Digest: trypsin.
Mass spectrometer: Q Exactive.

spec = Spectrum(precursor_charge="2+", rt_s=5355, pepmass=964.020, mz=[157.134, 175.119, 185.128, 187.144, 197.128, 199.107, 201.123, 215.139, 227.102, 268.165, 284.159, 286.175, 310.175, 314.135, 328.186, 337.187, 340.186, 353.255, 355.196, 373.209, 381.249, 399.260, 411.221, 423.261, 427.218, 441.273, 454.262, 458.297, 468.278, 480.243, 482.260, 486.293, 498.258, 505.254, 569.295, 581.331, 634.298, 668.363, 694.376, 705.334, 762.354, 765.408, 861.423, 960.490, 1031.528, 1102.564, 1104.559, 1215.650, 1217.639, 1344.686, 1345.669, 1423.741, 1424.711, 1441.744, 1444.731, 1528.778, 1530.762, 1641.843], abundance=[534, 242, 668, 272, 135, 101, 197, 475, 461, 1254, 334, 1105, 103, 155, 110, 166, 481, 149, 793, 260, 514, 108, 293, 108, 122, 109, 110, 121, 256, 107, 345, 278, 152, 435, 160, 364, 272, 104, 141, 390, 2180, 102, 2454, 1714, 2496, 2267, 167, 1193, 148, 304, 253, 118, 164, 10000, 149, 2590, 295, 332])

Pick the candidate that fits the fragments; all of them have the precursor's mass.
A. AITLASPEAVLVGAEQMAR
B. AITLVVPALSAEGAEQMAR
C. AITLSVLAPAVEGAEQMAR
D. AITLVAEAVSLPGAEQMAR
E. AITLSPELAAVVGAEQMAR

Option E, AITLSPELAAVVGAEQMAR.

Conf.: confident, 99%
Labelled peaks: 175.119 [y1], 505.254 [y4], 634.298 [y5], 705.334 [y6], 762.354 [y7], 861.423 [y8], 960.490 [y9], 1031.528 [y10], 1102.564 [y11], 1215.650 [y12], 1344.686 [y13], 1441.744 [y14], 1528.778 [y15], 185.128 [b2], 286.175 [b3], 399.260 [b4], 486.293 [b5], 1423.741 [y14-H2O], 1424.711 [y14-NH3], 268.165 [b3-H2O], 381.249 [b4-H2O], 468.278 [b5-H2O], 694.376 [b7-H2O], 157.134 [a2], 458.297 [a5], 187.144 [internal-IT-CO], 197.128 [internal-IT-H2O], 199.107 [internal-PE-CO], 201.123 [internal-LS], 215.139 [internal-IT], 227.102 [internal-PE], 314.135 [internal-SPE], 340.186 [internal-PEL], 411.221 [internal-PELA], 427.218 [internal-LSPE], 482.260 [internal-PELAA], 581.331 [internal-PELAAV]